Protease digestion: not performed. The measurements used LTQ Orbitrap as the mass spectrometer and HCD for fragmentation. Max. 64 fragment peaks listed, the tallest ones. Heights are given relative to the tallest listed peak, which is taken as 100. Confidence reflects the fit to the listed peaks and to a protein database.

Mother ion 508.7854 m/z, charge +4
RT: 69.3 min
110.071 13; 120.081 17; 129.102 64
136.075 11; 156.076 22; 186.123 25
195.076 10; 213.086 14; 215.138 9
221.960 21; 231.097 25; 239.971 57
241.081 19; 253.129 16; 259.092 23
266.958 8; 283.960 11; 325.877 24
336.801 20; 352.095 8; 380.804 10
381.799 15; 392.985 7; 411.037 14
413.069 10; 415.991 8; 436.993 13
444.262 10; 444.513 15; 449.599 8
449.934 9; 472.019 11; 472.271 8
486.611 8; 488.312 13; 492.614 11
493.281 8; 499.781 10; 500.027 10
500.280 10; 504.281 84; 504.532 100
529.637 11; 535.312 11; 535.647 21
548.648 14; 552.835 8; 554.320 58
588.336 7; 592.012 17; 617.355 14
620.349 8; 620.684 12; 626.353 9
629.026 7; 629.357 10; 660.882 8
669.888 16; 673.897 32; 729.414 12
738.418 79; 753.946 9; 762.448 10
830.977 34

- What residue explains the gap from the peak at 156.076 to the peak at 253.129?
  Gap: 97.053 | Match: proline (P) | Residue mass: 97.053

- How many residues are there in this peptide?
  Residues: 17.

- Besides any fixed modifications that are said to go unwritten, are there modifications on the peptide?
  None to report.

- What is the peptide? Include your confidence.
  EEIGKELEELRARLLPH - 99%

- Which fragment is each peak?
  parent-NH3^4 at 504.532 | parent-H2O^4 at 504.281 | y12^2 at 738.418 | y14^3 at 554.320 | y14^2 at 830.977 | y11^2 at 673.897 | GK internal at 186.123 | a2 at 231.097 | y8^3 at 325.877 | b2 at 259.092 | y1 at 156.076 | b2-H2O at 241.081 | y15^3 at 592.012 | y2 at 253.129 | y15^4 M+1 at 444.513 | y10^2 at 617.355 | y8^2 at 488.312 | Imm-H at 110.071 | y12-H2O^2 at 729.414 | y12^3 at 492.614 | y13^3 at 535.312 | y15^4 at 444.262 | b16^3 at 626.353 | y11^3 M+1 at 449.934 | y14^4 at 415.991 | y11^3 at 449.599 | y9^2 at 552.835